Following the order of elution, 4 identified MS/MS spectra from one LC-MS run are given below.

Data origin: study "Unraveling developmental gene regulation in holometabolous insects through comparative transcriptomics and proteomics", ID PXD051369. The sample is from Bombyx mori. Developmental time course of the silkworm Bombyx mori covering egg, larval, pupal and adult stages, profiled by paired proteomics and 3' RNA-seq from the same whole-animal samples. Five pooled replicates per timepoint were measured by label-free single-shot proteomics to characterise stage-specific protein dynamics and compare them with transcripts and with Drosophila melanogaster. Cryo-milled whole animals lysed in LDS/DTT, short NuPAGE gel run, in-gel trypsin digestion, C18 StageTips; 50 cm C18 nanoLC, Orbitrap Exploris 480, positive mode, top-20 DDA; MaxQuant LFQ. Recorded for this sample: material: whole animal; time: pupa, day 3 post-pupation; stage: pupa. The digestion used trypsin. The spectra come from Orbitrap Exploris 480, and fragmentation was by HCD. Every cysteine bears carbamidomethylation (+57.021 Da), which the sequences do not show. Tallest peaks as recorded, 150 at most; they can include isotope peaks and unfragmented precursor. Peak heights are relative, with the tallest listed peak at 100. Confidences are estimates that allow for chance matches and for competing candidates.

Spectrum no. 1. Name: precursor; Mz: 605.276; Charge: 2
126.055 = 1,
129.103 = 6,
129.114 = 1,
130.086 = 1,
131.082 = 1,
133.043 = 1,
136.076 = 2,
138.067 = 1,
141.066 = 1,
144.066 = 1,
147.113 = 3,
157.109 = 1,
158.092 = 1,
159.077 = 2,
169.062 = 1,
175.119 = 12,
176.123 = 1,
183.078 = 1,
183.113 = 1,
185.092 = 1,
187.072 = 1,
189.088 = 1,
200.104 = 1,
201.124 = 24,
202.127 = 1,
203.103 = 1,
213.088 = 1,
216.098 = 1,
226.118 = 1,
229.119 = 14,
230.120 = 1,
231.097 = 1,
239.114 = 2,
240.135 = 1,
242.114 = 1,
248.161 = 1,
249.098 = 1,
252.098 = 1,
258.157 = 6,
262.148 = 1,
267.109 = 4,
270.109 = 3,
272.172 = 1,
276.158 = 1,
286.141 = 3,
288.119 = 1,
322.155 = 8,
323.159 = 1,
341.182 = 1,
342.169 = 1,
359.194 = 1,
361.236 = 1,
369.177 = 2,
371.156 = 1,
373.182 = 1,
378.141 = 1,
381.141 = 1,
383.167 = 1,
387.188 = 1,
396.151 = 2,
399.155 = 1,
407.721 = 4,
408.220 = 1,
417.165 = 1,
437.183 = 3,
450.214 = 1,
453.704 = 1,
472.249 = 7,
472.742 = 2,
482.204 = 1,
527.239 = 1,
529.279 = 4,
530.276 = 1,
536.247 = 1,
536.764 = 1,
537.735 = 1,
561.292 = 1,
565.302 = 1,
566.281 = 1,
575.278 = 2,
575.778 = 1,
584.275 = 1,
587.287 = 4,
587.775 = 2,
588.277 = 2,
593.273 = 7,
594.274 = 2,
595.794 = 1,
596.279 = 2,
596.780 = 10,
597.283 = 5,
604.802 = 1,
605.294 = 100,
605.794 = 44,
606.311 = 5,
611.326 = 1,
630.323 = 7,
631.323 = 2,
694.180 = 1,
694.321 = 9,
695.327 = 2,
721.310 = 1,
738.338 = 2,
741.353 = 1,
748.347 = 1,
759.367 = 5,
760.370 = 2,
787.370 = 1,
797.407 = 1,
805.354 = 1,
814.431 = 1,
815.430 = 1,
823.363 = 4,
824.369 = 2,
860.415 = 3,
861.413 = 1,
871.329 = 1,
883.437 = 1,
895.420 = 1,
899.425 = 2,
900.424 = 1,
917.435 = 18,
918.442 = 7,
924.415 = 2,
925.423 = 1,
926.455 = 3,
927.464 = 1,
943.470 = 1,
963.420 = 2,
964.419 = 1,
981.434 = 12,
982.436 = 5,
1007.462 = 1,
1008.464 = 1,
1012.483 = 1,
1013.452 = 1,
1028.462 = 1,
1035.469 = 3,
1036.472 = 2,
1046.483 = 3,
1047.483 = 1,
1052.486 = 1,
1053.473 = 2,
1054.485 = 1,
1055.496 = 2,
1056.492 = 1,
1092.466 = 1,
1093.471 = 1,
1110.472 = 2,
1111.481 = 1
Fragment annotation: 201.124 (a2); 917.435 (y9-CH4SO); 229.119 (b2); 981.434 (y9); 175.119 (y1); 694.321 (y6); 322.155 (y2); 593.273 (y5); 630.323 (y6-CH4SO); 918.442 (y9-CH4SO isotope); 258.157 (y2-CH4SO); 982.436 (y9 isotope); 759.367 (y7-CH4SO); 823.363 (y7); 286.141 (b3); 437.183 (y3); 270.109 (internal EGT-H2O); 1046.483 (y10-CH4SO); 860.415 (y8-CH4SO); 1110.472 (y10); 824.369 (y7 isotope); 695.327 (y6 isotope); 369.177 (b4-H2O); 631.323 (y6-CH4SO isotope); 924.415 (y8); 594.274 (y5 isotope); 963.420 (y9-H2O); 760.370 (y7-CH4SO isotope); 159.077 (internal GT); 288.119 (internal EGT); 202.127 (a2 isotope); 141.066 (internal GT-H2O); 231.097 (internal TE); 213.088 (internal TE-H2O); 373.182 (y3-CH4SO); 536.247 (y4); 387.188 (b4); 187.072 (internal EG); 1047.483 (y10-CH4SO isotope); 230.120 (b2 isotope); 1111.481 (y10 isotope); 1092.466 (y10-H2O); 805.354 (y7-H2O); 158.092 (y1-NH3); 453.704 (y8-H2O++); 925.423 (y8 isotope); 964.419 (y9-H2O isotope); 131.082 (internal GT-CO); 323.159 (y2 isotope); 861.413 (y8-CH4SO isotope); 1093.471 (y10-H2O isotope); 129.114 (imm(R)); 359.194 (a4); 176.123 (y1 isotope); 157.109 (y1-H2O); 203.103 (internal TE-CO); 169.062 (internal EG-H2O); 417.165 (internal EGTE)
Candidates:
  VEGTETGVDM[Oxidation]R (99%)
PTMs: oxidation on M10
Chemical formula: C47H80N14O21S
Taxon: Bombyx mori
Precursor neutral mass: 1208.537 Da

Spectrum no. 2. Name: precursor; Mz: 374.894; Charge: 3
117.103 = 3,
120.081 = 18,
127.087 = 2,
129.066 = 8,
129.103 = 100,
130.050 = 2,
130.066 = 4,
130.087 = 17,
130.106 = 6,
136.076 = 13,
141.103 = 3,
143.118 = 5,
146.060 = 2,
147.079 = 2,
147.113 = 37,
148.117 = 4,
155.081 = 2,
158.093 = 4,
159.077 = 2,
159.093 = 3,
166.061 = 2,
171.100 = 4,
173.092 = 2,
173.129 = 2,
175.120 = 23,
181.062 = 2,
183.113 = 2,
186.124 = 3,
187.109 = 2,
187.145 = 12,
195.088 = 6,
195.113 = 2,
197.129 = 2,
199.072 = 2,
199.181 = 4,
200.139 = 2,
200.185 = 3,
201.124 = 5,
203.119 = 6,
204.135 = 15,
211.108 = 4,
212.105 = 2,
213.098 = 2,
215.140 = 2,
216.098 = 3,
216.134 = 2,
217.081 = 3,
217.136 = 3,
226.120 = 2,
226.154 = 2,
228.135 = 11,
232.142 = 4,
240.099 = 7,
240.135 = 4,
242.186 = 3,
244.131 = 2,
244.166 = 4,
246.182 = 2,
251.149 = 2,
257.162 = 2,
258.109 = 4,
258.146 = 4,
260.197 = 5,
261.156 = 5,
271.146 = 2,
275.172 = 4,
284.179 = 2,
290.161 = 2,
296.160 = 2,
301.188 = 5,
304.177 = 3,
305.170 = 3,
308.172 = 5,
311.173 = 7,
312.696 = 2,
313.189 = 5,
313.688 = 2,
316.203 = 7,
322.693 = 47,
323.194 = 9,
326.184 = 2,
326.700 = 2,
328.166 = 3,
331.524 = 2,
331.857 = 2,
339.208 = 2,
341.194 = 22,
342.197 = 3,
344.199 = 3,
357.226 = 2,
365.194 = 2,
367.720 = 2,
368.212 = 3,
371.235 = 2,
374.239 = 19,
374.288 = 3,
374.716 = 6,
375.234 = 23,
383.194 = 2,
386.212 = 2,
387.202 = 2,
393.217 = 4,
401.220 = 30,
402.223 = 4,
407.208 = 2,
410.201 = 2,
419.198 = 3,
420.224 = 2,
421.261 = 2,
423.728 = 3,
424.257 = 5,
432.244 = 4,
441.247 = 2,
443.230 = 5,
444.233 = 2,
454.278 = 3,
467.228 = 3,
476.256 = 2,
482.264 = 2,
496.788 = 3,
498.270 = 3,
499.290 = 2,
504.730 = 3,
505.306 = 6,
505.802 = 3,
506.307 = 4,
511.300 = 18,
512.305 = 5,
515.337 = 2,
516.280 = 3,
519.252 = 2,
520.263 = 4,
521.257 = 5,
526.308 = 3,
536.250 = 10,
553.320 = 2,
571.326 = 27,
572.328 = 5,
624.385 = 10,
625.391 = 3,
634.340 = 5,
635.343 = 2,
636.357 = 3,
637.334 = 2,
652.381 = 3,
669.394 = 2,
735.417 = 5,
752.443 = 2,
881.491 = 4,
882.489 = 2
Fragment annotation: 129.103 (y1-H2O); 147.113 (y1); 341.194 (y3); 511.300 (y5); 130.087 (y1-NH3); 204.135 (y2); 624.385 (y6); 308.172 (internal GIH); 735.417 (y7-NH3); 512.305 (y5 isotope); 171.100 (y3++); 432.244 (y8-H2O++); 148.117 (y1 isotope); 881.491 (y8); 342.197 (y3 isotope); 242.186 (b2); 368.212 (y7-NH3++); 454.278 (y4); 186.124 (y2-H2O); 625.391 (y6 isotope); 187.109 (y2-NH3); 669.394 (b6); 365.194 (internal GIHG); 499.290 (b4); 441.247 (y8++); 752.443 (y7); 882.489 (y8 isotope); 482.264 (b4-NH3); 312.696 (y6++)
Candidates:
  LKEQLGIHGK (99%)
PTMs: none
Chemical formula: C50H87N15O14
Taxon: Bombyx mori
Precursor neutral mass: 1121.660 Da

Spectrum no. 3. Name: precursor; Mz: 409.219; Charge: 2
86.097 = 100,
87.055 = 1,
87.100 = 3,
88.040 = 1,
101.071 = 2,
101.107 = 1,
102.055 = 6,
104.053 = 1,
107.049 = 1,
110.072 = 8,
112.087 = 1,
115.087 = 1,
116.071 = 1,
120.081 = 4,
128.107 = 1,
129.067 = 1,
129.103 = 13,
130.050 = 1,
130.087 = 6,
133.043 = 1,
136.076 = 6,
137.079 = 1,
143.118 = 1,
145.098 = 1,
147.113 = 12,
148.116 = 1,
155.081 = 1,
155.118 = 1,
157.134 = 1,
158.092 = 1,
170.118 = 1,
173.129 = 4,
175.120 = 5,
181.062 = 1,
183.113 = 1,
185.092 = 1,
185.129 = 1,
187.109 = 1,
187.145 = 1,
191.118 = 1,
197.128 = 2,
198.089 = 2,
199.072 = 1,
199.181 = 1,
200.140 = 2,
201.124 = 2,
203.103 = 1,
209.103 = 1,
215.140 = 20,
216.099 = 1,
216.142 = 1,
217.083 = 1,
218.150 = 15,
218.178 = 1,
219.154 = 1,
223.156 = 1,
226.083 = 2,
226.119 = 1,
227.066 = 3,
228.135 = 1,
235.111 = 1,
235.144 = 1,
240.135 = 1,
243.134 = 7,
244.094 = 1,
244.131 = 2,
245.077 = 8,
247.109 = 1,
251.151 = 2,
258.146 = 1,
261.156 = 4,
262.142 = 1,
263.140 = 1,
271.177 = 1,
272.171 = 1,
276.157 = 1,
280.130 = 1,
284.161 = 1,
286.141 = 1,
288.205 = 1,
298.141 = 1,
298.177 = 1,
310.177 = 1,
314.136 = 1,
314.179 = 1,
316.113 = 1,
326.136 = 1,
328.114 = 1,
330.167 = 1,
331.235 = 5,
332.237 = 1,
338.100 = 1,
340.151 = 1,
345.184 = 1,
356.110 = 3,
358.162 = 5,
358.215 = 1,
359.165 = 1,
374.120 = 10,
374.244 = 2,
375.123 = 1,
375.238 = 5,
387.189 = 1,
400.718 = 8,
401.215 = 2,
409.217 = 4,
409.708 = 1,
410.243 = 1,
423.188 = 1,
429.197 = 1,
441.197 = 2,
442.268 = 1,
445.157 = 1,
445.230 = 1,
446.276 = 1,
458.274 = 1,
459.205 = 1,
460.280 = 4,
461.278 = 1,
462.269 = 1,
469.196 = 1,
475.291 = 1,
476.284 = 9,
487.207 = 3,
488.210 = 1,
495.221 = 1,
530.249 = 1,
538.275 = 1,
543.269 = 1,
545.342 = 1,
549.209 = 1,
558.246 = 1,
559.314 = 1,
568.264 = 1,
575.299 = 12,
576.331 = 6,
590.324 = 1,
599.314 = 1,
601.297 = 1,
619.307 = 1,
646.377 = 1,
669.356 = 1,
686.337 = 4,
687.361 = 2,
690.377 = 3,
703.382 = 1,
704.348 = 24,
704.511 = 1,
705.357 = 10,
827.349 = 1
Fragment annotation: 86.097 (imm(L/I)); 704.348 (y6); 215.140 (a2); 218.150 (y2); 129.103 (y1-H2O); 147.113 (y1); 374.120 (internal EDE); 705.357 (y6 isotope); 245.077 (internal ED); 243.134 (b2); 130.087 (y1-NH3); 102.055 (imm(E)); 331.235 (y3); 358.162 (b3); 409.217 (parent++); 686.337 (y6-H2O); 460.280 (y4); 87.100 (imm(L/I) isotope); 356.110 (internal EDE-H2O); 487.207 (b4); 227.066 (internal ED-H2O); 200.140 (y2-H2O); 201.124 (y2-NH3); 469.196 (b4-H2O); 442.268 (y4-H2O); 216.142 (a2 isotope); 429.197 (internal DEIA); 219.154 (y2 isotope); 330.167 (a3); 157.134 (internal IA-CO); 375.123 (internal EDE isotope); 217.083 (internal ED-CO); 101.107 (imm(K)); 185.129 (internal IA); 461.278 (y4 isotope); 148.116 (y1 isotope); 332.237 (y3 isotope); 488.210 (b4 isotope); 359.165 (b3 isotope); 88.040 (imm(D)); 340.151 (b3-H2O)
Candidates:
  IEDEIAK (99%)
PTMs: none
Chemical formula: C35H60N8O14
Precursor neutral mass: 816.423 Da

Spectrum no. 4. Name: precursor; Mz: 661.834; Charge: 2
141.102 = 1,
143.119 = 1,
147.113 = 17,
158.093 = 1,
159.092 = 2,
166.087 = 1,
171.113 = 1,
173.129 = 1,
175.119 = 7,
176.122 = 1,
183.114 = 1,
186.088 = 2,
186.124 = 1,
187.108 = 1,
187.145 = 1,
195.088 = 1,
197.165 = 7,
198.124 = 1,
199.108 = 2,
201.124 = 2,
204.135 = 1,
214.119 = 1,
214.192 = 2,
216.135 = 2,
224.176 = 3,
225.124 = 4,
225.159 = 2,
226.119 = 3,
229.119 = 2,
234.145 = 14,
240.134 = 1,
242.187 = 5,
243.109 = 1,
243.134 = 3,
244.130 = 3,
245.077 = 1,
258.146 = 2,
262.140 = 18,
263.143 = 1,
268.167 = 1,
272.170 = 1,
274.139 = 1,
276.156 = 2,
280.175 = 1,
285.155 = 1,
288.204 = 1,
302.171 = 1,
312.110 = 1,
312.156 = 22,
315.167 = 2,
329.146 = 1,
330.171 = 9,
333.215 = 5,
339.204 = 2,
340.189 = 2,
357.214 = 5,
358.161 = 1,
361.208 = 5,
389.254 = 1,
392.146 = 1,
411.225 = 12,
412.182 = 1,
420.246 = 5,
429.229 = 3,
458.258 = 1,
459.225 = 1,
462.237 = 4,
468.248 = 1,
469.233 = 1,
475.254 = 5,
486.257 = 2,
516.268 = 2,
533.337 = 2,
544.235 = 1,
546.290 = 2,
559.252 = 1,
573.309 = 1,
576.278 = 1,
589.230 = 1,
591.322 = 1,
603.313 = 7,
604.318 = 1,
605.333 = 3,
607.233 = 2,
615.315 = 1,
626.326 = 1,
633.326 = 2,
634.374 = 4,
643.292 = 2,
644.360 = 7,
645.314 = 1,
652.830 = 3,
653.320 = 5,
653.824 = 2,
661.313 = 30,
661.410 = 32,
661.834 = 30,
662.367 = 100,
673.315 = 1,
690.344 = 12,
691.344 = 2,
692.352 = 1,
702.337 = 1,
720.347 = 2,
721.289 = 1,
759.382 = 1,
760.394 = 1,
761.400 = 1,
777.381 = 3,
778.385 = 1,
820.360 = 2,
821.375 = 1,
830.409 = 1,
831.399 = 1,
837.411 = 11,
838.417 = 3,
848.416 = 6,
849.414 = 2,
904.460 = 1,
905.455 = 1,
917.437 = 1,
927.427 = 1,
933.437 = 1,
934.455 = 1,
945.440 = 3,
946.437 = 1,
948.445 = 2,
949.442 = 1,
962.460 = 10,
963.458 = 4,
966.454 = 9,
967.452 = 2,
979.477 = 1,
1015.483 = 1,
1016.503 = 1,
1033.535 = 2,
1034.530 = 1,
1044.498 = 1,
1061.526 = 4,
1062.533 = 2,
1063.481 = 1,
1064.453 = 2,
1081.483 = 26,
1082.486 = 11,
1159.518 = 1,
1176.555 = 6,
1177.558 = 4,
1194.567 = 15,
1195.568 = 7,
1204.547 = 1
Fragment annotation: 661.834 (parent++); 1081.483 (y10); 262.140 (y2); 147.113 (y1); 1194.567 (y11); 690.344 (y7); 837.411 (y8); 1082.486 (y10 isotope); 962.460 (b9); 966.454 (y9); 603.313 (y6); 1195.568 (y11 isotope); 848.416 (b8); 1176.555 (b11); 475.254 (y4); 653.320 (parent-NH3++); 361.208 (y3); 357.214 (b3); 242.187 (b2); 1177.558 (b11 isotope); 963.458 (b9 isotope); 1061.526 (b10); 224.176 (b2-H2O); 838.417 (y8 isotope); 777.381 (b7); 945.440 (b9-NH3); 605.333 (a5); 652.830 (parent-H2O++); 244.130 (y2-H2O); 653.824 (parent-NH3++ isotope); 546.290 (y5); 214.192 (a2); 967.452 (y9 isotope); 691.344 (y7 isotope); 948.445 (y9-H2O); 1062.533 (b10 isotope); 339.204 (b3-H2O); 633.326 (b5); 1064.453 (y10-NH3); 225.159 (b2-NH3); 1033.535 (a10); 486.257 (b4); 340.189 (b3-NH3); 229.119 (internal LD); 201.124 (internal LD-CO); 849.414 (b8 isotope); 186.088 (internal AN); 392.146 (internal DEF); 604.318 (y6 isotope); 263.143 (y2 isotope); 1063.481 (y10-H2O); 214.119 (internal NV); 186.124 (internal NV-CO); 245.077 (internal DE); 673.315 (y7-NH3); 358.161 (internal LDE); 949.442 (y9-H2O isotope); 1034.530 (a10 isotope); 158.093 (internal AN-CO); 946.437 (b9-NH3 isotope); 468.248 (b4-H2O); 469.233 (b4-NH3); 830.409 (b8-H2O); 692.352 (y7 2nd isotope); 243.109 (internal GAN); 615.315 (b5-H2O); 1044.498 (b10-NH3); 329.146 (internal NVD); 778.385 (b7 isotope); 285.155 (internal ANV)
Candidates:
  KLDEFSGANVDK (99%)
PTMs: none
Chemical formula: C57H91N15O21
Taxon: Bombyx mori
Precursor neutral mass: 1321.653 Da